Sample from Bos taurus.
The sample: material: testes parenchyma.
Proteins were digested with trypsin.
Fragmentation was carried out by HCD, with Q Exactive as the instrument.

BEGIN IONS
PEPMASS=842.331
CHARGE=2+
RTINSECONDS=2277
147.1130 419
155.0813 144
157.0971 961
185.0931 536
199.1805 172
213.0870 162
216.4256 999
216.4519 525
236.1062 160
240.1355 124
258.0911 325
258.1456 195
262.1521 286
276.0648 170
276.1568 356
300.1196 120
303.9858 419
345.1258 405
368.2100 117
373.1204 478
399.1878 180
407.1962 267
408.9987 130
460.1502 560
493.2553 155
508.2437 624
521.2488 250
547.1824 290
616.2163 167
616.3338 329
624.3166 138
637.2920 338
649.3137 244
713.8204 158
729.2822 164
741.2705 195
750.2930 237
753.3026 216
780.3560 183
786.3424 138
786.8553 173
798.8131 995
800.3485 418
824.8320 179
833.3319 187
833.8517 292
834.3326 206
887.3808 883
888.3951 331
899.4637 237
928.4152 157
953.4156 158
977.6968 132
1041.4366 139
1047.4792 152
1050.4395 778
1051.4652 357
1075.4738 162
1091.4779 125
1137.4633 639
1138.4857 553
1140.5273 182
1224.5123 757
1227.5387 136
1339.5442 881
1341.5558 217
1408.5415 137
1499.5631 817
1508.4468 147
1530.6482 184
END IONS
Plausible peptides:
#1 SPC(cam)DSSYSYETMEK (99%)
PTMs: carbamidomethylation on C3
Bonds covered: 13 of 13
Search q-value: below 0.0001
Protein match: Microtubule associated protein 1B (MAP1B, A0A3Q1MTY6)
Protein positions: 1910-1923
Measured neutral mass: 1682.647 Da
Assigned peaks:
147.1130	y(1)
276.1568	y(2)
407.1962	y(3)
508.2437	y(4)
637.2920	y(5)
800.3485	y(6)
887.3808	y(7)
1050.4395	y(8)
1137.4633	y(9)
1224.5123	y(10)
1339.5442	y(11)
1499.5631	y(12)
750.2930	y(12)^2+
798.8131	y(13)^2+
185.0931	b(2)
345.1258	b(3)
460.1502	b(4)
547.1824	b(5)
258.1456	y(2)-18
741.2705	y(12)-18^2+
157.0971	a(2)
833.3319	p-18^2+
258.0911	int PC(cam)
276.0648	int C(cam)D
373.1204	int PC(cam)D